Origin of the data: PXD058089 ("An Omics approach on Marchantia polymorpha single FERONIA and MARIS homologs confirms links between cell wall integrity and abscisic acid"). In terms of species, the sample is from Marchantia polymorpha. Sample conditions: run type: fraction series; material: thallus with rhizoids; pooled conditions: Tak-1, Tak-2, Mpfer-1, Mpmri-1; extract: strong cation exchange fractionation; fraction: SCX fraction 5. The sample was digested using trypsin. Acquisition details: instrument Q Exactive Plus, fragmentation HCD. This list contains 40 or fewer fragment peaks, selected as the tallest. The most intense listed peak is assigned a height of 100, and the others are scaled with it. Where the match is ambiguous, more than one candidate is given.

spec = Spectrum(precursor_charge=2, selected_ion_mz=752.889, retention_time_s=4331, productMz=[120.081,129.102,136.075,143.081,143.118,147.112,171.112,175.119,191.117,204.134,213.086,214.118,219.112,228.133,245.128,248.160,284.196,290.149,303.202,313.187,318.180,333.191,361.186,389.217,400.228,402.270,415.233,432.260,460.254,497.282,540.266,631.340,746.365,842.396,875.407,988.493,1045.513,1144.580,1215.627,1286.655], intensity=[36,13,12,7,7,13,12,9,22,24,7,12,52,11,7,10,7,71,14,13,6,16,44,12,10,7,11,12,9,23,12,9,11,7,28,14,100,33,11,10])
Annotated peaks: 147.112 -> y(1) +K | 204.134 -> y(2) +G | 303.202 -> y(3) +V | 402.270 -> y(4) +V | 631.340 -> y(6) +ND | 746.365 -> y(7) +D | 875.407 -> y(8) +E | 1045.513 -> y(10) +GL | 1144.580 -> y(11) +V | 1215.627 -> y(12) +A | 1286.655 -> y(13) +A | 219.112 -> b(2) +FA | 290.149 -> b(3) +A | 361.186 -> b(4) +A | 460.254 -> b(5) +V | 129.102 -> y(1)-H2O | 191.117 -> a(2) | 333.191 -> a(4) | 432.260 -> a(5) | 143.081 -> AA internal | 143.118 -> AV-CO internal | 171.112 -> AV internal | 214.118 -> AAA internal | 228.133 -> AVG internal | 313.187 -> AAAV internal | 120.081 -> immonium F
Rank 1: FAAAVGLEDNDVVGK
Confidence: 0.99
Next best: none in contention
Modifications: none
Chemical formula: C66H105N17O23
Share of listed intensity explained: 80%
Backbone bonds with an ion: 11 of 14
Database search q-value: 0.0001
Order not shown by the fragments: F1-A2, G6-L7, N10-D11